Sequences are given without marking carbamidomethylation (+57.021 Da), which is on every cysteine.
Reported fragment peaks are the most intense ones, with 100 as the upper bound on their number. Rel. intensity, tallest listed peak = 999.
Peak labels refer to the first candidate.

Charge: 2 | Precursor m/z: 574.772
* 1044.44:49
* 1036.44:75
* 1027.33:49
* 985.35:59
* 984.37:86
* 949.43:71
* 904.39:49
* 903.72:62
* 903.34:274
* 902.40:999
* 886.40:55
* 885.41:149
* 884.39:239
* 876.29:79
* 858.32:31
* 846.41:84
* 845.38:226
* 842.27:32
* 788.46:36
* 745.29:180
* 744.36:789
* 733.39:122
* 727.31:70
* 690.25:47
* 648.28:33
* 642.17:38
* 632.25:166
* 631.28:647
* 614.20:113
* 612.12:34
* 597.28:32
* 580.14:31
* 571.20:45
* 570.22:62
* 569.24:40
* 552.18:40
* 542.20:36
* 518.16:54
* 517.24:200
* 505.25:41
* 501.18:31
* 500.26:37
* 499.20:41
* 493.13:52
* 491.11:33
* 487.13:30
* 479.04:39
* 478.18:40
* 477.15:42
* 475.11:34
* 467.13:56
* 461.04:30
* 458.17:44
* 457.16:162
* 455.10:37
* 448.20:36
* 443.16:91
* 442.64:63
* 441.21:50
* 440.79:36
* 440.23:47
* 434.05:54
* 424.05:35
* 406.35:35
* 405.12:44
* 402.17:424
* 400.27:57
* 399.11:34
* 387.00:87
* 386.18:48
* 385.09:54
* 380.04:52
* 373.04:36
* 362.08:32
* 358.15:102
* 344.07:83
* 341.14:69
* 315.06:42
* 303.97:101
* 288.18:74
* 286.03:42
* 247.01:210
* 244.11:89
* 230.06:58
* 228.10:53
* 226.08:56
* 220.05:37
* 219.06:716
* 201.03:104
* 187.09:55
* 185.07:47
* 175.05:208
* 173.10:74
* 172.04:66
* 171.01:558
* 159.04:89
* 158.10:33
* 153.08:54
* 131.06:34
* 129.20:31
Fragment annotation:
175.05 y1
288.18 y2
402.17 y3
517.24 y4
631.28 y5
744.36 y6
845.38 y7
902.40 y8
247.01 b2
303.97 b3
405.12 b4
632.25 b6
499.20 y4-H2O
727.31 y6-NH3
884.39 y8-H2O
286.03 b3-H2O
387.00 b4-H2O
219.06 a2
614.20 b6-H2O or y5-NH3
745.29 y6 M+1
846.41 y7 M+1
903.34 y8 M+1
Proposed peptides: {"DMGTLNDNIR": 0.99}
Elemental formula: C45H77N15O18S; Share of listed intensity explained: 56%; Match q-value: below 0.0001; Source protein: Cyanophycinase (Tery_1964, Q113V8); Residues: 73-82; Order taken from the database: D1-M2

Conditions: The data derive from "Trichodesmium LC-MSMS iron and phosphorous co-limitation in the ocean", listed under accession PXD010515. The biological material was derived from Trichodesmium erythraeum IMS101. Proteolysis was carried out with trypsin. Acquisition was done on Orbitrap Fusion. Expect fragment mass errors of up to 0.5 m/z.